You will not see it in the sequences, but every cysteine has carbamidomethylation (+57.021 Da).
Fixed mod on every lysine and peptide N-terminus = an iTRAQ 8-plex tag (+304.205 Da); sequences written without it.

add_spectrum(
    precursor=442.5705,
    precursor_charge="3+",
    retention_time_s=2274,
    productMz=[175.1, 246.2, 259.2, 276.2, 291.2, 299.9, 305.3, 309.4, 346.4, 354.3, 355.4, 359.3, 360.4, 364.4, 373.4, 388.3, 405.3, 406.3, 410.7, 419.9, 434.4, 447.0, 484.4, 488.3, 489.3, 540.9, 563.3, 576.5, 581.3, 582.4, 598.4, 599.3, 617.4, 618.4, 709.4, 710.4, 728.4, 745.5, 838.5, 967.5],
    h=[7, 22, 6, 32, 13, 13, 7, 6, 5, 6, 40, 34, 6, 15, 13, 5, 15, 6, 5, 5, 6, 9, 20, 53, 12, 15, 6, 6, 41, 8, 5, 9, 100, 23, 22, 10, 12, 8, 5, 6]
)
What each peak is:
| m/z | ion |
|---|---|
| 175.1 | y1 |
| 246.2 | y2 |
| 291.2 | b2^2+ |
| 309.4 | y5^2+ |
| 355.4 | b3^2+ |
| 359.3 | y3 |
| 360.4 | y3 isotope |
| 364.4 | y6-H2O^2+ |
| 373.4 | y6^2+ |
| 419.9 | b4^2+ |
| 434.4 | b1 |
| 447.0 | y7^2+ |
| 484.4 | b5^2+ |
| 488.3 | y4 |
| 489.3 | y4 isotope |
| 540.9 | b6^2+ |
| 563.3 | b2-H2O |
| 576.5 | b7^2+ |
| 581.3 | b2 |
| 582.4 | b2 isotope |
| 599.3 | y5-H2O |
| 617.4 | y5 |
| 618.4 | y5 isotope |
| 709.4 | b3 |
| 710.4 | b3 isotope |
| 728.4 | y6-NH3 |
| 745.5 | y6 |
| 838.5 | b4 |
| 967.5 | b5 |
Top candidate: EFQEEIAR - 0.99
Measured neutral mass: 1324.690 Da
Order not fixed by the main ion series: none

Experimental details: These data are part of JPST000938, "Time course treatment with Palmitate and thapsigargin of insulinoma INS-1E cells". The sample originates from Rattus rattus. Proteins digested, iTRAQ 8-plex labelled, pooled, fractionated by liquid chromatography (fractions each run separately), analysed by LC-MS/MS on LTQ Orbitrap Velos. Sample conditions: material: INS-1E insulinoma cells; strain: INS-1E. Proteolysis was carried out with trypsin. Instrument = LTQ Orbitrap Velos; fragmentation = CID. MS2 resolution: low (0.5 m/z tolerance).